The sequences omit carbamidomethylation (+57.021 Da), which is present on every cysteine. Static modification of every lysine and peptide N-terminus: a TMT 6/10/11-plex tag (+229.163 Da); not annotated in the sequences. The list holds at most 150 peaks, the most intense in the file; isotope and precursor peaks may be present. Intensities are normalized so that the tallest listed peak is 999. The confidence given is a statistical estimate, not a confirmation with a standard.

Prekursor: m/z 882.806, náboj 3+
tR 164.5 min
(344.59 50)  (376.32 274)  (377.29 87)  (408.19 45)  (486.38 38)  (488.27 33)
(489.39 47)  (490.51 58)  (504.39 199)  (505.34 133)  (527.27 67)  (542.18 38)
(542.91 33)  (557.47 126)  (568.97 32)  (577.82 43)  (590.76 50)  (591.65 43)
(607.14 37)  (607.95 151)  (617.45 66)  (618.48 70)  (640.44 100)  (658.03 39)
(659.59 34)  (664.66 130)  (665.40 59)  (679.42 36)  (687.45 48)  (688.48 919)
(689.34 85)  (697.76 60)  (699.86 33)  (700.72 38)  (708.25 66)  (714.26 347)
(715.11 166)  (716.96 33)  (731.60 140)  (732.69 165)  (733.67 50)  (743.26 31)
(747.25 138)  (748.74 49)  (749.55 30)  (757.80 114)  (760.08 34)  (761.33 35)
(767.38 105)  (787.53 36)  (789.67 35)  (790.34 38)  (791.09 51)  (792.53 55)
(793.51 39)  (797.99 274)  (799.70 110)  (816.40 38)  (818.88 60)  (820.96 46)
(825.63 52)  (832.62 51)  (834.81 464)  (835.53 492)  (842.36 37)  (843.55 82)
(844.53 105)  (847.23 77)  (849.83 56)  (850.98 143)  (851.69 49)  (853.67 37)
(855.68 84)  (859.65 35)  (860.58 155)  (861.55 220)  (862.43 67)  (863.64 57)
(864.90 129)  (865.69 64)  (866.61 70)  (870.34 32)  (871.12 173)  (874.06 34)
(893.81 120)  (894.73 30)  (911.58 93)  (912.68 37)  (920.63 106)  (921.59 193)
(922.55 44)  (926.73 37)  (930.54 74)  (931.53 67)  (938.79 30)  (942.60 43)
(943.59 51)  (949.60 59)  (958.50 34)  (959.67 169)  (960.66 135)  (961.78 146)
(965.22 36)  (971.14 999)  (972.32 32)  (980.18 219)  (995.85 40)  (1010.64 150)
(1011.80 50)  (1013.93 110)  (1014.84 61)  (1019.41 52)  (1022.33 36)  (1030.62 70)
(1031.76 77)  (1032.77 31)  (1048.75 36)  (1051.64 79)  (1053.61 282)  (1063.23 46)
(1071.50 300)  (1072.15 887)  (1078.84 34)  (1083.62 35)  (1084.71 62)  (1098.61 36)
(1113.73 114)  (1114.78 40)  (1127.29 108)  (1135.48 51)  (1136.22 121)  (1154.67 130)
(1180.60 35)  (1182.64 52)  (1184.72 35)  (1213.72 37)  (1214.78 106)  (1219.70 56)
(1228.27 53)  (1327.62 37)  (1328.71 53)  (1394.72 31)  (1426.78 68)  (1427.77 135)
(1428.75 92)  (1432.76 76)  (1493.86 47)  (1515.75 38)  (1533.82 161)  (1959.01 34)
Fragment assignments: y1 at 376.32, y3 at 490.51, y5 at 688.48, y6 at 787.53, y9 at 1113.73, y9++ at 557.47, y10 at 1214.78, y10++ at 607.95, b5 at 911.58, b6 at 1010.64, b8 at 1182.64, b10 at 1432.76, b11 at 1533.82, b11++ at 767.38, b14++ at 930.54, b15 at 1959.01, b15++ at 980.18, b19++ at 1136.22, b13-H2O++ at 871.12, b14-H2O++ at 921.59, b15-H2O++ at 971.14, b19-H2O++ at 1127.29, a8 at 1154.67, y1 isotope at 377.29, b5 isotope at 912.68, b6 isotope at 1011.80, y9 isotope at 1114.78
Suggested sequence: YYELIVN[+0.9840]GSYTPQTVPTGGK
Posterior probability: 95%
Modified residues: deamidation on N7 | Calculated monoisotopic mass: 2645.3994 Da | Backbone bonds with an ion: 9 of 19 | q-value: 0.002 | Source protein: Histone-lysine N-methyltransferase SETD1A (SETD1A, O15047) | Position in protein: 179-198 | Taxon: Homo sapiens | Observed mass: 2645.396 Da | Order taken from the database: Y1-I5, N7-G8, S9-Y10, P12-T14, P16-T17

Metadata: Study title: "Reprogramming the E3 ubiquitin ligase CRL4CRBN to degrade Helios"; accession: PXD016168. This sample is of Homo sapiens origin. The sample: run type: fraction series; strain: Jurkat; material: cells; health: T-cell acute lymphoblastic leukemia cell line; time: 4 hours; tmt channels: vehicle (DMSO) x3, ALV1 1 µM, ALV2 1 µM; fraction: 15. For digestion, trypsin was used. For these measurements the instrument was Orbitrap Fusion Lumos and fragmentation was done by CID. Fragment tolerance: 0.5 m/z.